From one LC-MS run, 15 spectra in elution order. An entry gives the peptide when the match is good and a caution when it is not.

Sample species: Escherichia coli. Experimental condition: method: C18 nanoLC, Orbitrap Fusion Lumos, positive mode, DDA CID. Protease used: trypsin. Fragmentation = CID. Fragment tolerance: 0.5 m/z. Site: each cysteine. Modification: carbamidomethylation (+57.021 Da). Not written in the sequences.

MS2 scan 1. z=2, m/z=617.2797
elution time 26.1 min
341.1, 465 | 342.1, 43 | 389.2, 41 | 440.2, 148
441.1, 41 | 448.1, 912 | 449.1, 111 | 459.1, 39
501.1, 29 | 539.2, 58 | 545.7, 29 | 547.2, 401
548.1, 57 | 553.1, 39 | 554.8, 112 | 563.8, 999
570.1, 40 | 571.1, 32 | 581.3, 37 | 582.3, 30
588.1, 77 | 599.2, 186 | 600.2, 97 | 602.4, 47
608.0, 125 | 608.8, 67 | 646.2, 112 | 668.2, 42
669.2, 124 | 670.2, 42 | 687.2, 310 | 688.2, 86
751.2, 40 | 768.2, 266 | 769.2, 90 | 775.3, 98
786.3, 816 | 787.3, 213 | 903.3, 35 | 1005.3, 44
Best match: ADGSQEVVP[+15.9949]CR, 75% / none of these, 25%
Fragment assignments:
448.1,y3
449.1,y3 iso1
459.1,b5
547.2,y4
548.1,y4 iso1
570.1,b6-H2O
588.1,b6
608.0,p-H2O++
646.2,y5
669.2,b7-H2O
687.2,b7
688.2,b7 iso1
768.2,b8-H2O
775.3,y6
786.3,b8
787.3,b8 iso1
903.3,y7

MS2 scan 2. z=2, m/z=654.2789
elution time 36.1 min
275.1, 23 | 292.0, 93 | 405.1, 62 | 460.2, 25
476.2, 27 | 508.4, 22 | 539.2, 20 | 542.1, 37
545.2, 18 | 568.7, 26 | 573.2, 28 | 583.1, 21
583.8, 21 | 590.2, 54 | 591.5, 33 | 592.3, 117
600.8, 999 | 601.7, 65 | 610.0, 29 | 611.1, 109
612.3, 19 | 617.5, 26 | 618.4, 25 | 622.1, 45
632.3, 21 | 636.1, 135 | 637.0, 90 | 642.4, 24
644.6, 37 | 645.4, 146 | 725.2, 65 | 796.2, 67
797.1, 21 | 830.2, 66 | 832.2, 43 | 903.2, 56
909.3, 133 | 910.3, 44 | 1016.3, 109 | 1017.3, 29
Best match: YQLANCYM[+31.9898]GR, 85% / none of these, 15%
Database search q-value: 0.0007
Protein: Fructose-bisphosphate aldolase class 1 (fbaB, P0A991)
Taxon: Escherichia coli
Residues the ladder does not order: Y1-Q2, C6-R10
Fragment assignments:
275.1,b2-NH3
292.0,b2
405.1,b3
476.2,b4
573.2,b5-NH3
590.2,b5
645.4,p-H2O++
832.2,y6
903.2,y7
1016.3,y8
1017.3,y8 iso1

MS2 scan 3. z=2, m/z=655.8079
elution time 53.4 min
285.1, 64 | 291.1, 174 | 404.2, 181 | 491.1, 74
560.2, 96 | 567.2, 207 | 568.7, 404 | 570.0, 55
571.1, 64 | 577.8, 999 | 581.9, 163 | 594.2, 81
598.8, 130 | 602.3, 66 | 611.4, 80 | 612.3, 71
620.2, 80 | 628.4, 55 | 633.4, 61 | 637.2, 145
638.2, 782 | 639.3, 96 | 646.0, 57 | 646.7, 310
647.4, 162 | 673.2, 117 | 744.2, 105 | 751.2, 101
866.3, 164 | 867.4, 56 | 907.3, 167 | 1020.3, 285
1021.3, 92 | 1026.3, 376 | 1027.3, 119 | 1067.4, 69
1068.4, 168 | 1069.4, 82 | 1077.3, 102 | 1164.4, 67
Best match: GVQCDLAM[+31.9898]IGSK, 90%
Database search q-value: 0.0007
Protein: ATP synthase gamma chain (atpG, P0ABA8)
Taxon: Escherichia coli
Residues the ladder does not order: G1-V2
Fragment assignments:
285.1,b3
291.1,y3
404.2,y4
560.2,b5
567.2,y5
568.7,y10-H2O++
577.8,y10++
620.2,y6-H2O
638.2,y6
639.3,y6 iso1
646.7,p-H2O++
673.2,b6
744.2,b7
751.2,y7
866.3,y8
867.4,y8 iso1
907.3,b8
1020.3,b9
1021.3,b9 iso1
1026.3,y9
1027.3,y9 iso1
1077.3,b10
1164.4,b11

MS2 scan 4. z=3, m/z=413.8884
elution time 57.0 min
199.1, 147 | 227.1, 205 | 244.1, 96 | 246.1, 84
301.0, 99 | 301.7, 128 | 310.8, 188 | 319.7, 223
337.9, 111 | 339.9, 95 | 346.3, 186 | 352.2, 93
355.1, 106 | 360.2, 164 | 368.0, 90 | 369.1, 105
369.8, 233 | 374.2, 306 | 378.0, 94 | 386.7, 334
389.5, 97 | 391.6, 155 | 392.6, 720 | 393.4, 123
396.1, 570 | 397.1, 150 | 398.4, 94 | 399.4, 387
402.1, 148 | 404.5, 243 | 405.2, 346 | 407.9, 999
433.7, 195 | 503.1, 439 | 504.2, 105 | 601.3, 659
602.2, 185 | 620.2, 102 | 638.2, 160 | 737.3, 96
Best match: [+26.0157]-M[+15.9949]LHLTVEQAR, 35% / none of these, 65%
Fragment assignments:
246.1,y2
301.7,y5++
310.8,b5-H2O++
319.7,b5++
352.2,y6++
369.1,b6++
374.2,y3
396.1,a3
407.9,p-H2O+++
433.7,b7++
503.1,y4
504.2,y4 iso1
638.2,b5
737.3,b6

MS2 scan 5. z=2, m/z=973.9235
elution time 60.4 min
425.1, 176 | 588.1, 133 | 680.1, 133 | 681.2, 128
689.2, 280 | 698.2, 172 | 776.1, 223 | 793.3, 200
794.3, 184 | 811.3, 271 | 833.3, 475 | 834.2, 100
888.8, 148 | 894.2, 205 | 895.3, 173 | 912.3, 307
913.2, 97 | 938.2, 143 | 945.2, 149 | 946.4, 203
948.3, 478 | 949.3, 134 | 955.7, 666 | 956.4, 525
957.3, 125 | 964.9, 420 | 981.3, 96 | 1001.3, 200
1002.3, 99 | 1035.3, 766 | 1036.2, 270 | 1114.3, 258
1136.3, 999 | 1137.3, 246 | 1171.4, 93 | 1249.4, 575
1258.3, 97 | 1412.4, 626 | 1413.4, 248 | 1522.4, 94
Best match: GINSYYLTSDGSTM[+31.9898]SYR, 85% / none of these, 15%
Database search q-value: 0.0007
Protein: NADH-quinone oxidoreductase subunit C/D (nuoC, Q8XCW9)
Taxon: Escherichia coli
Residues the ladder does not order: G1-I2, N3-Y5, S15-R17
Fragment assignments:
425.1,y3
588.1,y4
680.1,b6-H2O
689.2,y5
698.2,b6
776.1,y6
793.3,b7-H2O
811.3,b7
833.3,y7
834.2,y7 iso1
888.8,y15++
894.2,b8-H2O
912.3,b8
913.2,b8 iso1
948.3,y8
949.3,y8 iso1
964.9,p-H2O++
981.3,b9-H2O
1035.3,y9
1036.2,y9 iso1
1114.3,b10
1136.3,y10
1137.3,y10 iso1
1171.4,b11
1249.4,y11
1258.3,b12
1412.4,y12
1413.4,y12 iso1
1522.4,b14

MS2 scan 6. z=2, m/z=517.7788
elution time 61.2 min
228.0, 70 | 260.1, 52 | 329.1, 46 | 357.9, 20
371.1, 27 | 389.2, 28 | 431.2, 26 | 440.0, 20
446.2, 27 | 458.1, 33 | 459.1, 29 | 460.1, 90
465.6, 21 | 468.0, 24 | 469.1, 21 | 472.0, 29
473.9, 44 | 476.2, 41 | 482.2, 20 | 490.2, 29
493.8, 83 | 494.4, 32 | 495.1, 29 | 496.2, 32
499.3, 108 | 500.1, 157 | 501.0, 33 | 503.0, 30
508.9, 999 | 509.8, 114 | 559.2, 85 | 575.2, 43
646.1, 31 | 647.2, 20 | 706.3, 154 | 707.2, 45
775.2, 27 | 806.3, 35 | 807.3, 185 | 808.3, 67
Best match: [+26.0157]-SNTFVAELK, 85% / none of these, 15%
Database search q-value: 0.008
Protein: Malate dehydrogenase (mdh, P61891)
Taxon: Escherichia coli
Residues the ladder does not order: S1-N2, L8-K9
Fragment assignments:
228.0,b2
260.1,y2
329.1,b3
371.1,y3-H2O
389.2,y3
458.1,b4-H2O
460.1,y4
476.2,b4
508.9,p-H2O++
559.2,y5
575.2,b5
646.1,b6
706.3,y6
707.2,y6 iso1
775.2,b7
807.3,y7
808.3,y7 iso1

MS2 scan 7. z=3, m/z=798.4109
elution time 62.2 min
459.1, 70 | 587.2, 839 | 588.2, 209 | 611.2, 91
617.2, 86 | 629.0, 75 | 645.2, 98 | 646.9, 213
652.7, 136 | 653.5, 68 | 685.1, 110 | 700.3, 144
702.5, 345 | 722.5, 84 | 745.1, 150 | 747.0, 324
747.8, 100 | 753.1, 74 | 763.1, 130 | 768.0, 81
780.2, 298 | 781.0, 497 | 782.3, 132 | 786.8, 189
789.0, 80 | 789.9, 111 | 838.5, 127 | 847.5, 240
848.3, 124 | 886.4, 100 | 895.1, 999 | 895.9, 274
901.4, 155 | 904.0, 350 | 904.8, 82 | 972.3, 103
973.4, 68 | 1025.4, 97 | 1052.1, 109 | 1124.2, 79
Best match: [+26.0157]-SQTVHFQGNPVTVANSIPQAGSK, 30% / none of these, 70%
Fragment assignments:
587.2,y6
588.2,y6 iso1
611.2,b11++
685.1,y14++
700.3,y7
702.5,b13-H2O++
747.0,b14++
838.5,b16-H2O++
847.5,b16++
895.1,b17-H2O++
901.4,y9
904.0,b17++
972.3,y10
973.4,y10 iso1
1025.4,b9
1052.1,b20++
1124.2,b22++

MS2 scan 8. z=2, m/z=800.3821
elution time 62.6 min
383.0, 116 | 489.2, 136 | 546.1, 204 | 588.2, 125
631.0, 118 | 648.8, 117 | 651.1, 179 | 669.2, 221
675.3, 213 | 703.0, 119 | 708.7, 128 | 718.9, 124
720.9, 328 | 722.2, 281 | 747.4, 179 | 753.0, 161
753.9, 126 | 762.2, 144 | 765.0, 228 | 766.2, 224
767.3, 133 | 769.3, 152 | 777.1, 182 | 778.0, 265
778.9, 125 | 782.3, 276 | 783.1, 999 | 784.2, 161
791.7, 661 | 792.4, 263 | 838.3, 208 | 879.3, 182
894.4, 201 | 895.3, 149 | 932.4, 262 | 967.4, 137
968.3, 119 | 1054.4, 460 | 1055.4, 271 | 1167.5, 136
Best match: M[+31.9898]PGDLSEYSVIQTK, 90%
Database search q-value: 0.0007
Protein: UTP--glucose-1-phosphate uridylyltransferase (galF, P0AAB7)
Taxon: Escherichia coli
Residues the ladder does not order: P2-D4, I11-K14
Fragment assignments:
489.2,y4
546.1,b5
588.2,y5
675.3,y6
718.9,y13++
762.2,b7
791.7,p-H2O++
838.3,y7
967.4,y8
1054.4,y9
1055.4,y9 iso1
1167.5,y10

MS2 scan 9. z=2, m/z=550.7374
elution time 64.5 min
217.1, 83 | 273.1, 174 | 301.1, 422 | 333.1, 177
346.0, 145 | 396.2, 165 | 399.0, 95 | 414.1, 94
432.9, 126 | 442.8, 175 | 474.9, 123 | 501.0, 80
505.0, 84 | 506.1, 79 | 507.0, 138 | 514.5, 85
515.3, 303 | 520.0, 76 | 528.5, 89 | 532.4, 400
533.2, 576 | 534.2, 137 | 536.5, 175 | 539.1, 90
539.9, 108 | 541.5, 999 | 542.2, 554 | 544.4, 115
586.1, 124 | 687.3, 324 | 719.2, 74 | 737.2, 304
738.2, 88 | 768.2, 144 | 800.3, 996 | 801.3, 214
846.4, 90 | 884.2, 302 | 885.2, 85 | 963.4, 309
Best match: DTFWW[+31.9898]ADK, 30% / none of these, 70%
Fragment assignments:
217.1,b2
333.1,y3
346.0,b3-H2O
442.8,y6++
541.5,p-H2O++
719.2,y5-H2O
737.2,y5
738.2,y5 iso1
768.2,b5
884.2,y6
885.2,y6 iso1

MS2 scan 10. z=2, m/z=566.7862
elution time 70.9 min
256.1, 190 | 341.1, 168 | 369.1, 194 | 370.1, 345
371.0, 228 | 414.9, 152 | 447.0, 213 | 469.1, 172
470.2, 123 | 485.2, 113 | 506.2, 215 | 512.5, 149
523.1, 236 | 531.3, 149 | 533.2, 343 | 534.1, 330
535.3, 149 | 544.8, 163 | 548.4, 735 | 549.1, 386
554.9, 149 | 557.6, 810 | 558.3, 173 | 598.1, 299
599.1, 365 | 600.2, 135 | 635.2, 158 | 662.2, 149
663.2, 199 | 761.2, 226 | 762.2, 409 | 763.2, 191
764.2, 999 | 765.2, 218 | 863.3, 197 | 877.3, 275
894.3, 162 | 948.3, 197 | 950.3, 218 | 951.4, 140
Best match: SPAIEEW[+31.9898]LR, 85% / none of these, 15%
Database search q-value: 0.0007
Protein: Glutaredoxin 2 (grxB, P0AC61)
Taxon: Escherichia coli
Residues the ladder does not order: W7-R9
Fragment assignments:
256.1,b3
341.1,a4
369.1,b4
506.2,y3
523.1,y8++
557.6,p-H2O++
635.2,y4
764.2,y5
765.2,y5 iso1
877.3,y6
948.3,y7

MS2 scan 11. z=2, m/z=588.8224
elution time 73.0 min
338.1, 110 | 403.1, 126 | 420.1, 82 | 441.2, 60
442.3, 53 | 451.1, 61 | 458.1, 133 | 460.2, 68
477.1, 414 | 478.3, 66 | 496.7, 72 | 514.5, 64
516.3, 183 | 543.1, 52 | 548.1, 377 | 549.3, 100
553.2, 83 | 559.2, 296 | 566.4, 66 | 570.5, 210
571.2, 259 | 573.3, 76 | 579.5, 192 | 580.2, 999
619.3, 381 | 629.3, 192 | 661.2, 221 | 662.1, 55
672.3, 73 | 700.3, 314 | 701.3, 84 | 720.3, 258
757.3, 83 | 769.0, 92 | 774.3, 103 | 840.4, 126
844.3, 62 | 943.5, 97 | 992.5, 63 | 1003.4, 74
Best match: ALW[+31.9898]LLAGSASR, 90%
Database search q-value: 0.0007
Protein: tRNA-modifying protein YgfZ (ygfZ, P0ADE8)
Taxon: Escherichia coli
Residues the ladder does not order: A9-R11
Fragment assignments:
403.1,b3
420.1,y4
460.2,y5-NH3
477.1,y5
478.3,y5 iso1
496.7,y9++
516.3,b4
548.1,y6
549.3,y6 iso1
553.2,y10++
629.3,b5
661.2,y7
662.1,y7 iso1
672.3,a6
700.3,b6
701.3,b6 iso1
757.3,b7
774.3,y8
844.3,b8
992.5,y9

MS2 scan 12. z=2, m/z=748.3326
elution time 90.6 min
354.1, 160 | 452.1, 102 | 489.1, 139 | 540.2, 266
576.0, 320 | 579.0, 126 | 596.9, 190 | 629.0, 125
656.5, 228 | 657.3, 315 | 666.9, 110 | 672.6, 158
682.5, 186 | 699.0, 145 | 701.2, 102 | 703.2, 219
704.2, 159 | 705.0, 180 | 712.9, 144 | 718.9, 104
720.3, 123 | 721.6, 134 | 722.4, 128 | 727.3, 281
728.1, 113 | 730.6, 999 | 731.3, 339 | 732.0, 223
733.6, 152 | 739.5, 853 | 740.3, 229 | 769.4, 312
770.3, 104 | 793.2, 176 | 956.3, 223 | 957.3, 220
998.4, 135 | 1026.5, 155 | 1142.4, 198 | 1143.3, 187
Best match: DYGVGSDVYSVTSF, 55% / none of these, 45%
Fragment assignments:
354.1,y3
540.2,y5
703.2,y6
739.5,p-H2O++
793.2,b8
956.3,b9
1142.4,b11

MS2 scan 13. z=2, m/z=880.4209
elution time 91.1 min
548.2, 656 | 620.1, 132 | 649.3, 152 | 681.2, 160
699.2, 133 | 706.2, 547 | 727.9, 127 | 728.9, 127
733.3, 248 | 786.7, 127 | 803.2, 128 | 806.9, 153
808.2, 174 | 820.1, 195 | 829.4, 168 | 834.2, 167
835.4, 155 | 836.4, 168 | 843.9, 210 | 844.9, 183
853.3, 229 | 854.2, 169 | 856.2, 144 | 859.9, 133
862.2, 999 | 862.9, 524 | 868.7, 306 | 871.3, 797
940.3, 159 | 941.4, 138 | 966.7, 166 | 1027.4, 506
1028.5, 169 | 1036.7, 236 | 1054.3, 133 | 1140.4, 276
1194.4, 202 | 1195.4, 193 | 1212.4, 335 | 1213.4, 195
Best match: M[+31.9898]NQTLLSSFGTPFER, 85% / none of these, 15%
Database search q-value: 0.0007
Protein: 3,4-dihydroxy-2-butanone 4-phosphate synthase (ribB, P0A7J1)
Taxon: Escherichia coli
Residues the ladder does not order: M1-L5, P12-R15
Fragment assignments:
548.2,y4
620.1,b5
649.3,y5
706.2,y6
733.3,b6
803.2,b7-NH3
853.3,y7
871.3,p-H2O++
940.3,y8
1027.4,y9
1028.5,y9 iso1
1054.3,b9
1140.4,y10
1194.4,b11-H2O
1212.4,b11
1213.4,b11 iso1

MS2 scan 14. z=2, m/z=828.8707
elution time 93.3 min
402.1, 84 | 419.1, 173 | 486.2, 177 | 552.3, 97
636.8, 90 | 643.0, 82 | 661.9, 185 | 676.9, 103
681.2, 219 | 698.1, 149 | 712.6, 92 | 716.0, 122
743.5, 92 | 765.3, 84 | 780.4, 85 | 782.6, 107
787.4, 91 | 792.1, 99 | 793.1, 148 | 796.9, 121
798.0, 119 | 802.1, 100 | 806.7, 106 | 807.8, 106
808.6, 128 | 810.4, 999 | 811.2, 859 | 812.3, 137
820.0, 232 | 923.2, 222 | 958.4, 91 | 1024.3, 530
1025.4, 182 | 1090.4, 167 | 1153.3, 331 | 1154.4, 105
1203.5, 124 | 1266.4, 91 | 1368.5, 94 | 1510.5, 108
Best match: ECTLETLEEM[+31.9898]LEK, 90%
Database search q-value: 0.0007
Protein: DNA-binding protein H-NS (hns, P0ACG0)
Taxon: Escherichia coli
Residues the ladder does not order: E1-T3, E9-E12
Fragment assignments:
486.2,b4-H2O
681.2,y5
792.1,y6-H2O
810.4,y6
820.0,p-H2O++
923.2,y7
1024.3,y8
1025.4,y8 iso1
1153.3,y9
1154.4,y9 iso1
1266.4,y10
1510.5,b12

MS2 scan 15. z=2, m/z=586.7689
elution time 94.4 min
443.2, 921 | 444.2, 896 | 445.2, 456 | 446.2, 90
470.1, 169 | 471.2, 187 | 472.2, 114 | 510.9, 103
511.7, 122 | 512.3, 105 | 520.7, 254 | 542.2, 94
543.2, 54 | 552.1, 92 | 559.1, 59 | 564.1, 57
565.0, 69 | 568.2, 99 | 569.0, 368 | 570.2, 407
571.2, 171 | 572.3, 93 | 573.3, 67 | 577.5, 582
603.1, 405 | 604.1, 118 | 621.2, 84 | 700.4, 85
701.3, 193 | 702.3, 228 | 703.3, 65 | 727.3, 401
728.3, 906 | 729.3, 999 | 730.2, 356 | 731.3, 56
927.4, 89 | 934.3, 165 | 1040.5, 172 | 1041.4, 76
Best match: EILDVCGFGY, 60% / none of these, 40%
Fragment assignments:
443.2,y4
471.2,b4
552.1,b5-H2O
570.2,b5
571.2,b5 iso1
577.5,p-H2O++
603.1,y5
604.1,y5 iso1
702.3,y6
703.3,y6 iso1
934.3,b8